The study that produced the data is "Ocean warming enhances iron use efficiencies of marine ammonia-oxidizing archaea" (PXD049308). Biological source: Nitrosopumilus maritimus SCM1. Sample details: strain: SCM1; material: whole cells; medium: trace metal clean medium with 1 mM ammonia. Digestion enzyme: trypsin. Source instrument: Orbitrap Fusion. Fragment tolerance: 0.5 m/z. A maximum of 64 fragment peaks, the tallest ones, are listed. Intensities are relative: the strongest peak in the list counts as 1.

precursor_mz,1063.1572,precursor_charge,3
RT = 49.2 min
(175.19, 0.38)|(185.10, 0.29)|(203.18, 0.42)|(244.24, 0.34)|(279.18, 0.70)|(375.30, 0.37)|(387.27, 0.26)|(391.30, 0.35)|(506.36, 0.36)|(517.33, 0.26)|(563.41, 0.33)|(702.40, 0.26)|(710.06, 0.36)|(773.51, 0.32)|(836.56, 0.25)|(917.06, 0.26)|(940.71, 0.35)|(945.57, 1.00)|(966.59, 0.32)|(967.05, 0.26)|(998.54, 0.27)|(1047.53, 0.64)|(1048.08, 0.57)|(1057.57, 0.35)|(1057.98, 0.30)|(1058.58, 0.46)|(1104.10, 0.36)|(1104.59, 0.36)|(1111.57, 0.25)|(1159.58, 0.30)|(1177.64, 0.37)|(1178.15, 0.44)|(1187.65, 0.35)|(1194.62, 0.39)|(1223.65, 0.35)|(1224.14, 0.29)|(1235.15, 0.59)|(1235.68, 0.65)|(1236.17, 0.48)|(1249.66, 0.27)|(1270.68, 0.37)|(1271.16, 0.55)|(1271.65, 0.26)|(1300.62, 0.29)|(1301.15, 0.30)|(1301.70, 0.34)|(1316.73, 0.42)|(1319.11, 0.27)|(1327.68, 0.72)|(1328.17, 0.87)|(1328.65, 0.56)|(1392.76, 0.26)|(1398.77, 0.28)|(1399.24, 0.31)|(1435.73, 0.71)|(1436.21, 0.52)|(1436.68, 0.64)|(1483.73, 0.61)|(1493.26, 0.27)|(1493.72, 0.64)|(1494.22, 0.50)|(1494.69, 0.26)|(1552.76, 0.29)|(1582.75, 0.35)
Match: TTDSENADFLSNLTDKGETDDELLGMLDK [fairly confident, 90%]
Elemental formula: C132H211N33O56S
Calculated monoisotopic mass: 3186.4398 Da
Precursor error: +3.1 ppm
Bonds covered: 12 of 28
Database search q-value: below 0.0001
Protein match: Anthranilate phosphoribosyltransferase (trpD, A9A298)
Location: 32-60
Organism: Nitrosopumilus maritimus
Neutral mass: 3186.450 Da
Stretches of unproven order: D3-E5, S11-K16, G17-E18, T19-L24, L27-K29
Identified fragments:
175.19: a2
185.10: b2-H2O
203.18: b2
375.30: y3
387.27: b4-H2O
506.36: y4
517.33: y9++ or b5-NH3
563.41: y5
702.40: b7-NH3
1047.53: y19++
1057.57: precursor-H2O+++
1104.10: y20++
1177.64: y21++
1235.15: y22++
1249.66: y11
1270.68: y23++
1319.11: y24-H2O++ or y24-NH3++
1327.68: y24++
1435.73: y13
1493.26: y27++